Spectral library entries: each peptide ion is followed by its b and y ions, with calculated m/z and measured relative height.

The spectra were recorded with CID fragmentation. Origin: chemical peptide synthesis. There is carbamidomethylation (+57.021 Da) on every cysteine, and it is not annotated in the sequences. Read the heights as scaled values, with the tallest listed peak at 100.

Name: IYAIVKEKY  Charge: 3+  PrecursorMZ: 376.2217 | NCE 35
507.287 / 100% y8++,
425.755 / 74% y7++,
277.155 / 8% b2,
182.081 / 5% y1,
473.292 / 3% b8++,
348.192 / 3% b3,
390.237 / 3% y6++,
666.382 / 2% y5,
310.176 / 2% y2,
567.314 / 1% y4,
333.695 / 1% y5++,
779.466 / 1% y6,
439.219 / 1% y3,
461.276 / 1% b4,
409.245 / 1% b7++,
688.439 / 1% b6,
850.503 / 1% y7,
560.344 / 1% b5,
155.592 / 1% y2++,
220.113 / 1% y3++

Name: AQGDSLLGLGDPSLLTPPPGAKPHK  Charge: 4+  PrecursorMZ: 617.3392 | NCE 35
806.446 / 100% y16++,
480.617 / 94% y14+++,
571.838 / 91% y11++,
572.267 / 91% b6,
464.772 / 77% y9++,
720.422 / 68% y14++,
515.296 / 68% y10++,
594.668 / 49% y18+++,
742.373 / 35% b8,
891.499 / 34% y18++,
685.352 / 27% b7,
1027.505 / 23% b11,
855.457 / 21% b9,
777.936 / 18% y15++,
756.418 / 16% y23+++,
632.363 / 13% y19+++,
537.967 / 12% y16+++,
671.896 / 11% y13++,
862.988 / 9% y17++,
628.380 / 7% y12++,
518.959 / 6% y15+++,
575.661 / 6% y17+++,
1324.674 / 5% b14,
912.479 / 5% b10,
372.151 / 5% b4,
1029.584 / 4% y10,
419.256 / 4% y12+++,
799.104 / 4% y24+++,
343.866 / 4% y10+++,
670.058 / 3% y20+++,
580.357 / 3% y5,
416.245 / 3% y8++,
948.041 / 3% y19++,
459.183 / 3% b5,
699.069 / 3% y21+++,
381.224 / 3% y3,
381.561 / 3% y11+++,
1211.590 / 3% b13,
200.103 / 3% b2,
774.081 / 3% b24+++,
831.484 / 2% y8,
734.431 / 2% y7,
737.411 / 2% y22+++,
367.719 / 2% y7++,
448.266 / 2% y13+++,
509.319 / 2% y4,
928.536 / 1% y9,
284.172 / 1% y2,
245.482 / 1% y7+++,
257.124 / 1% b3,
1437.758 / 1% b15,
310.184 / 1% y9+++,
319.193 / 1% y6++,
1092.089 / 1% b23++,
213.131 / 1% y6+++,
1124.558 / 1% b12,
255.163 / 1% y4++,
194.124 / 1% y5+++,
1198.153 / 1% y24++,
1043.563 / 1% b22++,
1105.613 / 1% y22++,
290.682 / 1% y5++,
1439.837 / 1% y14,
191.116 / 1% y3++,
1004.583 / 1% y20++

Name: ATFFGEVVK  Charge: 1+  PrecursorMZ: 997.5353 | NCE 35
752.361 / 100% b7,
678.382 / 62% y6,
825.451 / 60% y7,
653.293 / 55% b6,
531.314 / 46% y5,
851.430 / 40% b8,
345.250 / 23% y3,
474.292 / 12% y4,
467.229 / 12% b4,
524.250 / 6% b5,
926.498 / 5% y8,
320.160 / 4% b3

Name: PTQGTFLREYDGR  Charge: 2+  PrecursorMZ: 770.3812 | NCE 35
1308.622 / 100% b11,
232.140 / 27% y2,
510.231 / 9% y4,
1030.532 / 7% b9,
639.273 / 6% y5,
654.815 / 4% b11++,
1365.643 / 4% b12,
1193.595 / 4% b10,
721.855 / 3% y12++,
683.325 / 3% b12++,
901.489 / 3% b8,
671.331 / 3% y11++,
607.302 / 2% y10++,
632.304 / 2% b6,
745.388 / 2% b7,
347.167 / 1% y3,
327.166 / 1% b3,
454.733 / 1% y7++,
795.374 / 1% y6,
384.188 / 1% b4,
398.191 / 1% y6++,
528.267 / 1% y8++,
451.248 / 1% b8++,
1055.527 / 1% y8,
1213.596 / 1% y10,
908.458 / 1% y7,
1156.575 / 1% y9,
1341.655 / 1% y11

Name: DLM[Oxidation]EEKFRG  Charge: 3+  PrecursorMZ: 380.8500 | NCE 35
456.716 / 100% y7++,
229.118 / 17% b2,
513.258 / 6% y8++,
254.156 / 6% y4++,
505.196 / 3% b4,
383.198 / 3% y6++,
232.140 / 2% y2,
507.304 / 2% y4,
533.255 / 1% b8++,
379.209 / 1% y3,
636.346 / 1% y5,
190.108 / 1% y3++,
634.239 / 1% b5,
318.677 / 1% y5++,
455.205 / 1% b7++,
765.389 / 1% y6,
762.334 / 1% b6

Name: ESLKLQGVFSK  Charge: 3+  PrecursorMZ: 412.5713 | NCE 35
453.774 / 100% y8++,
389.727 / 64% y7++,
537.303 / 41% y5,
381.213 / 25% y3,
510.316 / 9% y9++,
333.184 / 9% y6++,
269.155 / 5% y5++,
191.110 / 3% y3++,
240.644 / 2% y4++,
480.282 / 2% y4,
234.145 / 2% y2,
571.345 / 1% b5,
665.362 / 1% y6,
501.785 / 1% b9++,
217.082 / 1% b2,
147.113 / 1% y1,
428.250 / 1% b8++,
778.446 / 1% y7,
545.301 / 1% b10++,
229.634 / 1% b4++

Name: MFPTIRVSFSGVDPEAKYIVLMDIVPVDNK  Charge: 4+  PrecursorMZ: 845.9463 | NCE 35
572.304 / 100% y5,
572.308 / 100% y10++,
828.101 / 95% b22+++,
904.138 / 79% b24+++,
1119.585 / 64% b20++,
784.420 / 58% b21+++,
784.456 / 58% y7,
1299.161 / 46% b23++,
671.372 / 43% y6,
899.483 / 37% y8,
1176.127 / 36% b21++,
746.726 / 34% b20+++,
573.323 / 32% y15+++,
1034.890 / 31% y28+++,
1030.524 / 24% y9,
867.930 / 19% b16++,
767.890 / 19% b14++,
768.071 / 19% y21+++,
1070.051 / 18% b19++,
832.411 / 16% b15++,
931.977 / 15% b17++,
969.511 / 12% b26+++,
932.502 / 12% b8,
687.031 / 11% y18+++,
719.363 / 10% b13++,
1079.571 / 10% b9,
1079.577 / 10% y19++,
1013.509 / 10% b18++,
1143.608 / 9% y10,
616.338 / 8% y16+++,
1355.703 / 8% b24++,
1355.760 / 8% y12,
972.529 / 6% y17++,
1242.676 / 6% y11,
1108.088 / 6% y20++,
376.169 / 6% b3,
376.183 / 6% y3,
590.301 / 5% b5,
612.316 / 5% b11++,
1151.604 / 5% y21++,
1078.891 / 4% b29+++,
678.384 / 4% y12++,
1405.237 / 4% b25++,
1241.647 / 4% b22++,
859.482 / 3% y15++,
261.156 / 3% y2,
423.239 / 3% b7++,
549.644 / 3% y14+++,
1268.654 / 3% y23++,
1225.138 / 3% y22++,
373.705 / 2% b6++,
621.842 / 2% y11++,
1437.719 / 2% b13,
515.766 / 2% y9++,
1322.693 / 2% b12,
1518.824 / 1% y13,
1166.603 / 1% b10,
279.116 / 1% b2,
475.251 / 1% y4,
540.289 / 1% b9++,
477.217 / 1% b4,
1734.852 / 1% b16,
238.129 / 1% y4++,
1223.624 / 1% b11,
1534.772 / 1% b14,
1452.781 / 1% y26++,
1453.763 / 1% b26++

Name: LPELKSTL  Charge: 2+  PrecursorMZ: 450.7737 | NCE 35
394.232 / 100% y7++,
690.403 / 13% y6,
787.456 / 8% y7,
385.226 / 6% b7++,
561.361 / 5% y5,
211.144 / 4% b2,
340.187 / 3% b3,
769.445 / 2% b7,
581.366 / 1% b5,
320.182 / 1% y3,
233.150 / 1% y2,
668.398 / 1% b6,
132.102 / 1% y1,
345.705 / 1% y6++,
291.186 / 1% b5++,
453.271 / 1% b4,
281.184 / 1% y5++

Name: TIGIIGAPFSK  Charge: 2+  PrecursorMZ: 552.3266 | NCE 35
719.409 / 100% y7,
889.514 / 90% y9,
606.325 / 84% y6,
385.245 / 37% b4,
498.329 / 32% b5,
478.266 / 22% y4,
215.139 / 22% b2,
272.160 / 17% b3,
626.387 / 9% b7,
832.493 / 5% y8,
957.540 / 2% b10,
870.508 / 1% b9,
234.145 / 1% y2,
360.208 / 1% y7++,
381.213 / 1% y3,
555.350 / 1% b6,
723.440 / 1% b8,
1002.598 / 1% y10,
275.155 / 1% y5++

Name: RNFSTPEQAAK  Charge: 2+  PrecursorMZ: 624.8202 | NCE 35
606.299 / 100% b5,
832.395 / 73% b7,
1102.528 / 67% b10,
1031.490 / 50% b9,
516.249 / 47% b9++,
643.341 / 37% y6,
960.453 / 37% b8,
417.246 / 31% y4,
480.730 / 17% b8++,
289.187 / 16% y3,
218.150 / 16% y2,
505.252 / 12% b4,
418.220 / 9% b3,
1092.532 / 9% y10,
744.389 / 6% y7,
271.151 / 6% b2,
551.767 / 5% b10++,
831.421 / 5% y8,
978.489 / 4% y9,
489.748 / 3% y9++,
546.288 / 3% y5,
352.180 / 1% b6++,
703.352 / 1% b6,
322.174 / 1% y6++,
303.653 / 1% b5++